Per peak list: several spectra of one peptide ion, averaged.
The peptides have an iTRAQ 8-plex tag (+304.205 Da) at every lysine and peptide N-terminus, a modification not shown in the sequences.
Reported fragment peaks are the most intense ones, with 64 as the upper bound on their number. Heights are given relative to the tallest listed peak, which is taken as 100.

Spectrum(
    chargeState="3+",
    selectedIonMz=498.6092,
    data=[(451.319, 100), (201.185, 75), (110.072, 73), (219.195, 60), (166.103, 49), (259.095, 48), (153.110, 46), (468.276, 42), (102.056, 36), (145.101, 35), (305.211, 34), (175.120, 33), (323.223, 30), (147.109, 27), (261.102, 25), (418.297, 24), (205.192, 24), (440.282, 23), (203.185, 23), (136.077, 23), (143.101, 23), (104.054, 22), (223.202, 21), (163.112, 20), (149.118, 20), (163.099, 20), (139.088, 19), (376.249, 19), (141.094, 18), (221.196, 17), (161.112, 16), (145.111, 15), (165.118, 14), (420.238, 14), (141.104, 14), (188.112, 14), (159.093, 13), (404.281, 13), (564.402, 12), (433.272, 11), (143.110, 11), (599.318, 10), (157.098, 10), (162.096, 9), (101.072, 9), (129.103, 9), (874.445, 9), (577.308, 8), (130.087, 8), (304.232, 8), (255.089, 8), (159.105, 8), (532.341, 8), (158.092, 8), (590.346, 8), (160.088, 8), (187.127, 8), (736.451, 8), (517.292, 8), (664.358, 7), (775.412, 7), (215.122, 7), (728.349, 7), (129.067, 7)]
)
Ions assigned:
- y1 +K, 451.319
- y2 +L, 564.402
- b1 +Y, 468.276
- b2 +M, 599.318
- a1, 440.282
- E immonium, 102.056
- M immonium, 104.054
- Y immonium, 136.077
- cleaved tag, 305.211
Plausible peptides:
* YMEN(+0.98)SLK (99%)
Mods: deamidation on N4; Molecular formula: C52[13C]14H108N14[15N]2O20S; Matched intensity: 22%; Bond coverage: 4 of 6; Species: Escherichia coli; Residues the ladder does not order: E3-S5

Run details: Material from Escherichia coli was analysed. The fragmentation method was HCD.